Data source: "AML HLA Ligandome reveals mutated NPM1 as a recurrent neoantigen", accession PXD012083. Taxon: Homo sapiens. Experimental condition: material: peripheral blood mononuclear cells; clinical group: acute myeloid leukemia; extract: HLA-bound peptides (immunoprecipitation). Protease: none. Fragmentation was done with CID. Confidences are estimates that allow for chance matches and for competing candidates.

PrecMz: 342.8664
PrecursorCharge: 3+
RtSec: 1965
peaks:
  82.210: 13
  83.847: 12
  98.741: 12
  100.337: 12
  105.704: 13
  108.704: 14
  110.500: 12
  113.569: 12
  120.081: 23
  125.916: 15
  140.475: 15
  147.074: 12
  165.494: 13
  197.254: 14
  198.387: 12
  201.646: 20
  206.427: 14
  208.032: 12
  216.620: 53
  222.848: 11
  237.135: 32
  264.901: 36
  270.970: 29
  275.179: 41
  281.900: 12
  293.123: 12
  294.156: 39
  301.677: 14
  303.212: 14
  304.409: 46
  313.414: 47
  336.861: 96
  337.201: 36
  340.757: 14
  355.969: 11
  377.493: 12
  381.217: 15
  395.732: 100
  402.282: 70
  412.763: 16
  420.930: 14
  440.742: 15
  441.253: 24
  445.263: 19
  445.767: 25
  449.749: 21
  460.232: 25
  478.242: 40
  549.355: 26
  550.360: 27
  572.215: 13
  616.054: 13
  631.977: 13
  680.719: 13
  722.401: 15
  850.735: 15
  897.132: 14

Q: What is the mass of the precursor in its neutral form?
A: 1025.577 Da, which is the difference m/z − 1.00728 multiplied by 3.

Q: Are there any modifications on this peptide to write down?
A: No reportable modification.

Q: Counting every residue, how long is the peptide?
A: Length: 9 residues.

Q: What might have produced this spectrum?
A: HVGPSFVRK (prob. 0.99)

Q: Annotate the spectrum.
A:
120.081: imm F
201.646: y3(2+)
237.135: b2
275.179: y4(2+)
294.156: b3
303.212: y2
336.861: precursor-H2O(3+)
395.732: y7(2+)
402.282: y3
440.742: b8(2+)
445.263: y8(2+)
460.232: b5-H2O
478.242: b5
549.355: y4

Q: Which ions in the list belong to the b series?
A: b2, b3, b5 and b8.

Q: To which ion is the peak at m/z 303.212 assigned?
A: The ion at m/z 303.212 is y2, corresponding to the last 2 residues (RK), charge 1+.

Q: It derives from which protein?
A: GRB2-associated-binding protein 3 (GAB3, Q8WWW8), residues 70 to 78.

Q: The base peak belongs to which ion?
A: mz=395.732; ion=y7(2+); description=the last 7 residues (GPSFVRK), charge 2+